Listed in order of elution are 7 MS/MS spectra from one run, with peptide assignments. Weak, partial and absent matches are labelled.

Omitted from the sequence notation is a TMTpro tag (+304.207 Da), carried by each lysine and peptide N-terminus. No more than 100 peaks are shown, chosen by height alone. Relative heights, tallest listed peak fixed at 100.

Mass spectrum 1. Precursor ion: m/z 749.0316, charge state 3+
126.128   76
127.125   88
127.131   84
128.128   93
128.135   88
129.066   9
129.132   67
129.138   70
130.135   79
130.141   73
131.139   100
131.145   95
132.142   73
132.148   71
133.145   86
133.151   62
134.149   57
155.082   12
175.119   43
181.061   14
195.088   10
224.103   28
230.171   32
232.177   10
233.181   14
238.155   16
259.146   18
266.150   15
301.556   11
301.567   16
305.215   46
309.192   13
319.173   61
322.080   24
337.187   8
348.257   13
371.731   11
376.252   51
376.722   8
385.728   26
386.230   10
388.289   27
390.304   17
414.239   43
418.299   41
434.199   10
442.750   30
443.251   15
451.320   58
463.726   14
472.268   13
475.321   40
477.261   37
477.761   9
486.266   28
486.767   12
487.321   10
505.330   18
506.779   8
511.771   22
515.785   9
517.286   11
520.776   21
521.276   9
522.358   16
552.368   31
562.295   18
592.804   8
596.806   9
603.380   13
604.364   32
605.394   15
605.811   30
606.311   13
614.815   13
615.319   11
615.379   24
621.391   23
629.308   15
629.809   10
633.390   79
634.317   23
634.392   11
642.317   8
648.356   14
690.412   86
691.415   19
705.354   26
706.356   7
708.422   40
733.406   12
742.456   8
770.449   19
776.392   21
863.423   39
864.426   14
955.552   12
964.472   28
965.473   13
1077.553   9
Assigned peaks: tag reporter at 126.128; tag reporter at 127.125; tag reporter at 127.131; tag reporter at 128.128; tag reporter at 128.135; tag reporter at 129.132; tag reporter at 129.138; tag reporter at 130.135; tag reporter at 130.141; tag reporter at 131.139; tag reporter at 131.145; tag reporter at 132.142; tag reporter at 132.148; tag reporter at 133.145; tag reporter at 133.151; tag reporter at 134.149; tag ion at 305.215; b4-H2O²⁺ at 376.722; b4²⁺ at 385.728; b4²⁺ isotope at 386.230; a1 at 390.304; b5²⁺ at 414.239; b1 at 418.299; b6²⁺ at 442.750; b6²⁺ isotope at 443.251; y1 at 451.320; b7-H3PO4²⁺ at 477.261; b7-H3PO4²⁺ isotope at 477.761; b2-H2O at 487.321; b2 at 505.330; b8-H3PO4²⁺ at 520.776; b8-H3PO4²⁺ isotope at 521.276; y2 at 552.368; a3 at 605.394; b10-H3PO4²⁺ at 614.815; b10-H3PO4²⁺ isotope at 615.319; b3-H2O at 615.379; y3-H3PO4 at 621.391; b3 at 633.390; b3 isotope at 634.392; y4-H3PO4 at 708.422; a4 at 742.456; b4 at 770.449
Suggested sequence: ISQHGGS(ph)STSLSS(ph)TK (very low); alternatively ISQHGGSS(ph)TSLSS(ph)TK (very low); alternatively ISQHGGSSTS(ph)LSS(ph)TK (very low); alternatively ISQHGGSST(ph)SLSS(ph)TK (very low)
Taxon: Mus musculus

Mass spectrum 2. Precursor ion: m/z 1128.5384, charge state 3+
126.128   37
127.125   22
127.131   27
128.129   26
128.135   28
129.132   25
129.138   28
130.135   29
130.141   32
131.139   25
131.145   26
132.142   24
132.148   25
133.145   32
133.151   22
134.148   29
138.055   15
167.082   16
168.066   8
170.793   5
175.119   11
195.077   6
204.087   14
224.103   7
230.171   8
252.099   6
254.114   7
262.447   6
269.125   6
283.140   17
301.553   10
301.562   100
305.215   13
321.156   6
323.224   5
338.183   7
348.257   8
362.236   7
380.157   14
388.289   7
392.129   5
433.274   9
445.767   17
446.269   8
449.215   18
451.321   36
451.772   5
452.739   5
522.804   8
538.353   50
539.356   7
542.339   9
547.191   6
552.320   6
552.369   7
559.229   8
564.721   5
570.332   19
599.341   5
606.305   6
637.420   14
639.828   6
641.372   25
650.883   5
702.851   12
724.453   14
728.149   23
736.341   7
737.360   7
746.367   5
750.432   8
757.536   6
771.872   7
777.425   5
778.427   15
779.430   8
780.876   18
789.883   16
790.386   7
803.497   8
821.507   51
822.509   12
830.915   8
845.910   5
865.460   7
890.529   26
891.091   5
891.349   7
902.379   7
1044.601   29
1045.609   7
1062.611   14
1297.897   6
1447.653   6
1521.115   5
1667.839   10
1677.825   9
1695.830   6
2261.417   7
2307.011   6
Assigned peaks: tag reporter at 126.128; tag reporter at 127.125; tag reporter at 127.131; tag reporter at 128.129; tag reporter at 128.135; tag reporter at 129.132; tag reporter at 129.138; tag reporter at 130.135; tag reporter at 130.141; tag reporter at 131.139; tag reporter at 131.145; tag reporter at 132.142; tag reporter at 132.148; tag reporter at 133.145; tag reporter at 133.151; tag reporter at 134.148; internal PGQ at 283.140; tag ion at 305.215; b1 at 362.236; b2 at 433.274; y6-H3PO4²⁺ at 445.767; y6-H3PO4²⁺ isotope at 446.269; y1 at 451.321; b7-H2O²⁺ at 452.739; y8-H3PO4²⁺ at 522.804; y2 at 538.353; y2 isotope at 539.356; a3 at 542.339; b3-H2O at 552.320; b3 at 570.332; y3 at 637.420; b11²⁺ at 639.828; b4 at 641.372; b13-H3PO4²⁺ at 702.851; y4 at 724.453; b14-H3PO4²⁺ at 746.367; a5 at 750.432; b5 at 778.427; b5 isotope at 779.430; b15-H3PO4²⁺ at 789.883; b15-H3PO4²⁺ isotope at 790.386; y5-H2O at 803.497; y5 at 821.507; y5 isotope at 822.509; b6 at 865.460; y6-H3PO4 at 890.529; y8-H3PO4 at 1044.601; y8-H3PO4 isotope at 1045.609; b16-H3PO4 at 1677.825
Suggested sequence: GAHAHSGPTSAGS(ph)SSVPSPGQPGS(ph)PSVSK (medium); alternatively GAHAHSGPTSAGSS(ph)SVPSPGQPGS(ph)PSVSK (very low); alternatively GAHAHSGPTS(ph)AGSSSVPSPGQPGS(ph)PSVSK (very low)
Taxon: Mus musculus

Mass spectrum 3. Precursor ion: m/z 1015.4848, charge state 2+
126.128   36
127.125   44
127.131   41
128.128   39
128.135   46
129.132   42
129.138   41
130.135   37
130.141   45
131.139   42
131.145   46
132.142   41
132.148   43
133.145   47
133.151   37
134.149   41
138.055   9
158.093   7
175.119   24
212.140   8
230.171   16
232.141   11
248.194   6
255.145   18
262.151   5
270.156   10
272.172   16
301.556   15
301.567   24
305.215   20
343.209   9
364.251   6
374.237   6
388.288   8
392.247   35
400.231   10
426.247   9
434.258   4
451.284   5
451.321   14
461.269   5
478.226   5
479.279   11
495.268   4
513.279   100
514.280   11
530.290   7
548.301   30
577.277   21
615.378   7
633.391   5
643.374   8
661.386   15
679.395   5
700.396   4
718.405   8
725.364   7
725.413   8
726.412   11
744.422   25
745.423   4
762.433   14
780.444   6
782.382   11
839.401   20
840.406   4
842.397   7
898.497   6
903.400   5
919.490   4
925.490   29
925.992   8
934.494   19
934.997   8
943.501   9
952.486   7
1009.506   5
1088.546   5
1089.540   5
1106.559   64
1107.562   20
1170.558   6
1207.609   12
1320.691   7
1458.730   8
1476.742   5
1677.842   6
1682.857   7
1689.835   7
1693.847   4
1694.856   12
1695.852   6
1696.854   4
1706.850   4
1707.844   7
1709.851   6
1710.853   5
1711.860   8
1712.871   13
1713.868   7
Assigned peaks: tag reporter at 126.128; tag reporter at 127.125; tag reporter at 127.131; tag reporter at 128.128; tag reporter at 128.135; tag reporter at 129.132; tag reporter at 129.138; tag reporter at 130.135; tag reporter at 130.141; tag reporter at 131.139; tag reporter at 131.145; tag reporter at 132.142; tag reporter at 132.148; tag reporter at 133.145; tag reporter at 133.151; tag reporter at 134.149; y1-NH3 at 158.093; y1 at 175.119; y2-NH3 at 255.145; y2 at 272.172; tag ion at 305.215; y3 at 343.209; a1 at 364.251; b1 at 392.247; y4-CH4SO at 426.247; a2 at 451.284; b2-H2O at 461.269; b2 at 479.279; y5-CH4SO at 513.279; y5-CH4SO isotope at 514.280; b3-H2O at 548.301; y5 at 577.277; b4-H2O at 661.386; b4 at 679.395; b5-H3PO4 at 762.433; y8-CH4SO at 782.382; y9-CH4SO at 839.401; y9-CH4SO isotope at 840.406; b5-H2O at 842.397; y9 at 903.400; y10-CH4SO at 952.486; y11-CH4SO at 1009.506; y12-CH4SO at 1106.559; y12-CH4SO isotope at 1107.562; y12 at 1170.558
Suggested sequence: SSSLT(ph)PGLGGPDSM(ox)APR (high)
Molecular formula: C75[13C]7H138N21[15N]2O32PS
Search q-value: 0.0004
Taxon: Mus musculus

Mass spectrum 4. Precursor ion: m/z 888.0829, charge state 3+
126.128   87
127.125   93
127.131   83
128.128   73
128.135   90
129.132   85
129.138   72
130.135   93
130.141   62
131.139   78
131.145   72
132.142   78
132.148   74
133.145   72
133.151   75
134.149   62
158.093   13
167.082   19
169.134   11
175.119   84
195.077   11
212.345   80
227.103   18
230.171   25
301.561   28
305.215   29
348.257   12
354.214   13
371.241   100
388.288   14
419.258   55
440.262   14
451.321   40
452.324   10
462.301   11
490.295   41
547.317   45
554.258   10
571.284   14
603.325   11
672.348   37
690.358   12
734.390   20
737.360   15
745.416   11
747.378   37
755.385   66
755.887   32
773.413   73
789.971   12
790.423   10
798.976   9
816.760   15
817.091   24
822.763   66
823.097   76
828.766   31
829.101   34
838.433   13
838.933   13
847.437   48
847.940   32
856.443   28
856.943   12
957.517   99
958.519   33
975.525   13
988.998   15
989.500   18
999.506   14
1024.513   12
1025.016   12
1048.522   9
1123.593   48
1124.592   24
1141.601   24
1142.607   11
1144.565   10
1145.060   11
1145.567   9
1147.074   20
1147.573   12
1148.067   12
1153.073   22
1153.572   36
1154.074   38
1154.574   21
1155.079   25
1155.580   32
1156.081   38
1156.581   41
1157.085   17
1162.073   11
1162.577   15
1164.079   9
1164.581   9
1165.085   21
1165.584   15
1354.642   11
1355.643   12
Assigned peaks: tag reporter at 126.128; tag reporter at 127.125; tag reporter at 127.131; tag reporter at 128.128; tag reporter at 128.135; tag reporter at 129.132; tag reporter at 129.138; tag reporter at 130.135; tag reporter at 130.141; tag reporter at 131.139; tag reporter at 131.145; tag reporter at 132.142; tag reporter at 132.148; tag reporter at 133.145; tag reporter at 133.151; tag reporter at 134.149; y1-NH3 at 158.093; y1 at 175.119; tag ion at 305.215; y3-NH3 at 354.214; y3 at 371.241; b1 at 419.258; y4-H3PO4 at 440.262; a2 at 462.301; b2 at 490.295; b3 at 547.317; internal PETSR at 571.284; y5-H3PO4 at 603.325; b10²⁺ at 672.348; y6-H3PO4 at 690.358; a5 at 745.416; y7-H3PO4 at 747.378; b12-H3PO4²⁺ at 755.385; b12-H3PO4²⁺ isotope at 755.887; b5 at 773.413; y9-H3PO4 at 957.517; y9-H3PO4 isotope at 958.519; b7 at 999.506
Suggested sequence: NAGPEPETSRPS(ph)PLGSYS(ph)PVR (low); alternatively NAGPEPET(ph)SRPSPLGSYS(ph)PVR (very low); alternatively NAGPEPETS(ph)RPSPLGSYS(ph)PVR (very low)
Taxon: Mus musculus

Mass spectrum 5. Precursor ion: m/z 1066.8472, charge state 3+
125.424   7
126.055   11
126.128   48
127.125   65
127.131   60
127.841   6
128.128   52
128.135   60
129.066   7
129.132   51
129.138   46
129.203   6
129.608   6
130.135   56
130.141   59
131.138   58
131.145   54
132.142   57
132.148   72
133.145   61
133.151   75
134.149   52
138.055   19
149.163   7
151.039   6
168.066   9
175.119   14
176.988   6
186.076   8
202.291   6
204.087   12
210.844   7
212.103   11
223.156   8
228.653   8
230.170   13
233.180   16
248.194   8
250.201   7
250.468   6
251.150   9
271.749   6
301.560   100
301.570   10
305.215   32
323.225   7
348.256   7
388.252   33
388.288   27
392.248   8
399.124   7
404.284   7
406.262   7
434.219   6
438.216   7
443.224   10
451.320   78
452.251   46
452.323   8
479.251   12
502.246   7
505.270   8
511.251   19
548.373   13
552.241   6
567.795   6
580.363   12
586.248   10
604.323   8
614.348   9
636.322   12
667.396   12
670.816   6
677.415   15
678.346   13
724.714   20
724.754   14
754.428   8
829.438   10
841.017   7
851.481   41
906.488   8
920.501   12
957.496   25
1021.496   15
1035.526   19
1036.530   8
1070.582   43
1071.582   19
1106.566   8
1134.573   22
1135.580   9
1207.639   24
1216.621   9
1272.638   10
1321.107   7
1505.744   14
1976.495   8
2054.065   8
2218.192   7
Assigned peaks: tag reporter at 126.128; tag reporter at 127.125; tag reporter at 127.131; tag reporter at 128.128; tag reporter at 128.135; tag reporter at 129.132; tag reporter at 129.138; tag reporter at 130.135; tag reporter at 130.141; tag reporter at 131.138; tag reporter at 131.145; tag reporter at 132.142; tag reporter at 132.148; tag reporter at 133.145; tag reporter at 133.151; tag reporter at 134.149; tag ion at 305.215; y1 at 451.320; b1 at 452.251; y1 isotope at 452.323; y2 at 580.363; internal PSSQAD at 586.248; b3-CH4SO at 614.348; b8²⁺ at 636.322; y3 at 667.396; b3 at 678.346; y4 at 754.428; b5-CH4SO at 829.438; y5 at 851.481; y6-H3PO4 at 920.501; b6-CH4SO at 957.496; b6 at 1021.496; y7-H3PO4 at 1035.526; y7-H3PO4 isotope at 1036.530; b7-CH4SO at 1070.582; b7-CH4SO isotope at 1071.582; y8-H3PO4 at 1106.566; b7 at 1134.573; b7 isotope at 1135.580; b8-CH4SO at 1207.639; y12-H3PO4 at 1505.744
Suggested sequence: M(ox)PETNQLHLPNPSSQADS(ph)PSSEK (high)
Molecular formula: C119[13C]14H215N32[15N]4O50PS
Taxon: Mus musculus

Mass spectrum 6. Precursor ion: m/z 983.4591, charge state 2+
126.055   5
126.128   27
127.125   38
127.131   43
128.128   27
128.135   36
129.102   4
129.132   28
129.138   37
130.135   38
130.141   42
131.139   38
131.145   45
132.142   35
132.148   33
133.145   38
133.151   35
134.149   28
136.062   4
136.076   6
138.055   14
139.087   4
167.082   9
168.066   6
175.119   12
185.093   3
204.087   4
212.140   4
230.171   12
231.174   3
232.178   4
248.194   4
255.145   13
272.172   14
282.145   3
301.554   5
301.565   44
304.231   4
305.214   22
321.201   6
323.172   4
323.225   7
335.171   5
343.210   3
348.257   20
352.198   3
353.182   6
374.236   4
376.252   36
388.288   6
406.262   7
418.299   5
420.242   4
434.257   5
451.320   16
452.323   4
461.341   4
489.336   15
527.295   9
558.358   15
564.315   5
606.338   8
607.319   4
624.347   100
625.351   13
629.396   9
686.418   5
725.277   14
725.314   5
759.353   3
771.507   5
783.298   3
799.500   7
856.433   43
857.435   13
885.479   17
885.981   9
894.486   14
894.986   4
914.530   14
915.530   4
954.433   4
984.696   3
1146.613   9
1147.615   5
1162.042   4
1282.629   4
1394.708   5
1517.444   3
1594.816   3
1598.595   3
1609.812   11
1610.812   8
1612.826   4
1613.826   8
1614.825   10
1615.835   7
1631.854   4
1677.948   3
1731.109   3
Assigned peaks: tag reporter at 126.128; tag reporter at 127.125; tag reporter at 127.131; tag reporter at 128.128; tag reporter at 128.135; tag reporter at 129.132; tag reporter at 129.138; tag reporter at 130.135; tag reporter at 130.141; tag reporter at 131.139; tag reporter at 131.145; tag reporter at 132.142; tag reporter at 132.148; tag reporter at 133.145; tag reporter at 133.151; tag reporter at 134.149; immonium Y at 136.076; internal PS-H2O at 167.082; y1 at 175.119; internal PS at 185.093; y2-NH3 at 255.145; y2 at 272.172; internal PPS at 282.145; tag ion at 305.214; y3 at 343.210; a1 at 348.257; internal PPSA at 353.182; b1 at 376.252; a2 at 461.341; b2 at 489.336; y5 at 527.295; b3-H3PO4 at 558.358; y6-H2O at 606.338; y6-NH3 at 607.319; y6 at 624.347; y6 isotope at 625.351; b4-H3PO4 at 629.396; b5-H3PO4 at 686.418; b6-H3PO4 at 799.500; y8-H3PO4 at 856.433; y8-H3PO4 isotope at 857.435; b7-H3PO4 at 914.530; b7-H3PO4 isotope at 915.530
Suggested sequence: ALS(ph)AGLDYS(ph)PPSAPR (high)
Molecular formula: C74[13C]7H131N19[15N]2O31P2
Taxon: Mus musculus

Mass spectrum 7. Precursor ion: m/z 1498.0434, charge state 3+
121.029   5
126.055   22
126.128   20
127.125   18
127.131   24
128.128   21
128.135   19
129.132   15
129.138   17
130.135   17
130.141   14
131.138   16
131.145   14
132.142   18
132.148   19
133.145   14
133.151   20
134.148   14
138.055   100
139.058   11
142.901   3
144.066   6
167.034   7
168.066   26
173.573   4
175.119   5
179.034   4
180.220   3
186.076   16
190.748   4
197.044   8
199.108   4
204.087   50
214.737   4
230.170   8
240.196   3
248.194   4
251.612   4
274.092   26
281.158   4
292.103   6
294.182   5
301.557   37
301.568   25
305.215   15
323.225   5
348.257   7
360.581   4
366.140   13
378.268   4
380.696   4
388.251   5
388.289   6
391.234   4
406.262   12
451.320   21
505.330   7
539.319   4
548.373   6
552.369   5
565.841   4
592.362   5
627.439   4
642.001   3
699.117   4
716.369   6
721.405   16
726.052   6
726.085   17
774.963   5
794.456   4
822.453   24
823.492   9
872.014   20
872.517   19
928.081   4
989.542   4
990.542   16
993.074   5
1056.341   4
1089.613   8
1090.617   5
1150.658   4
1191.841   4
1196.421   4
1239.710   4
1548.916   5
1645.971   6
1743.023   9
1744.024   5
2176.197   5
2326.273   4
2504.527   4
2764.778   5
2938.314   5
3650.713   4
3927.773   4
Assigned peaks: tag reporter at 126.128; tag reporter at 127.125; tag reporter at 127.131; tag reporter at 128.128; tag reporter at 128.135; tag reporter at 129.132; tag reporter at 129.138; tag reporter at 130.135; tag reporter at 130.141; tag reporter at 131.138; tag reporter at 131.145; tag reporter at 132.142; tag reporter at 132.148; tag reporter at 133.145; tag reporter at 133.151; tag reporter at 134.148; internal VPP at 294.182; tag ion at 305.215; a1 at 378.268; internal PPPV at 391.234; b1 at 406.262; y1 at 451.320; b2 at 505.330; y2 at 552.369; b3 at 592.362; b4 at 721.405; y11²⁺ at 774.963; a5 at 794.456; b5 at 822.453; y12²⁺ at 823.492; y13²⁺ at 872.014; y13²⁺ isotope at 872.517; b7 at 990.542; b8 at 1089.613; b8 isotope at 1090.617; y7-H2O at 1150.658; y8 at 1239.710; y11 at 1548.916; y12 at 1645.971; y13 at 1743.023; y13 isotope at 1744.024
Suggested sequence: TVSETPAVPPVS(ph)EDEDDDDDAT(ph)PPPVIAPRPEHTK (fairly high)
Molecular formula: C175[13C]14H299N43[15N]4O74P2
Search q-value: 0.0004
Taxon: Mus musculus

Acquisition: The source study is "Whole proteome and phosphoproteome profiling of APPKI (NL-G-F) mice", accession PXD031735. Sampled organism(s): Mus musculus. Sample details: material: brain. Proteolytic enzyme: trypsin. The instrument was Q Exactive HF, and the fragmentation method was HCD.